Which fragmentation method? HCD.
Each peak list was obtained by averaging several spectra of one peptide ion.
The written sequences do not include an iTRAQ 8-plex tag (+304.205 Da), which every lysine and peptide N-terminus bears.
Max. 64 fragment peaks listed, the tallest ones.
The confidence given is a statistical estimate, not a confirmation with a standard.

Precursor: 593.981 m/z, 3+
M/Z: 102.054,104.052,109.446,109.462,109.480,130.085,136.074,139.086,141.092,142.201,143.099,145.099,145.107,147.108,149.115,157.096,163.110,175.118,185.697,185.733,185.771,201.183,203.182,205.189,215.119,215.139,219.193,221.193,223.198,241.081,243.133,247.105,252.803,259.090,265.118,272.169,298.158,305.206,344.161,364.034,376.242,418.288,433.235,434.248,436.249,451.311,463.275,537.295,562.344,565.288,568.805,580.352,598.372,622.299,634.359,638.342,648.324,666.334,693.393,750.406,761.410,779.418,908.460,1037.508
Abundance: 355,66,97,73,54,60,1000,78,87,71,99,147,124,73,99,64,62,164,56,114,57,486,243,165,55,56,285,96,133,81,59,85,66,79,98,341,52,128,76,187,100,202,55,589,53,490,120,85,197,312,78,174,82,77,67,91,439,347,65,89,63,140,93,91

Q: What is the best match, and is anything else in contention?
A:
#1 EMTLEEYEK [confident]

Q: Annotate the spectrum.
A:
102.054 → Imm-E
104.052 → Imm-M
136.074 → Imm-Y
215.139 → TL internal
241.081 → EE-H2O internal
243.133 → LE internal
259.090 → EE internal
305.206 → intact tag
434.248 → b(1)
451.311 → y(1)
537.295 → a(2)
562.344 → y(2)-H2O
565.288 → b(2)
580.352 → y(2)
638.342 → a(3)
648.324 → b(3)-H2O
666.334 → b(3)
761.410 → b(4)-H2O
779.418 → b(4)
908.460 → b(5)
1037.508 → b(6)

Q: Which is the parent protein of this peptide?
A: RGG repeats nuclear RNA binding protein B (RGGB, O23593), residues 215 to 223; the same sequence is also encoded elsewhere (other genes: 1).

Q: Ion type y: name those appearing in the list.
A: y1 and y2.

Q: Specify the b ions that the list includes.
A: b1, b2, b3, b4, b5 and b6.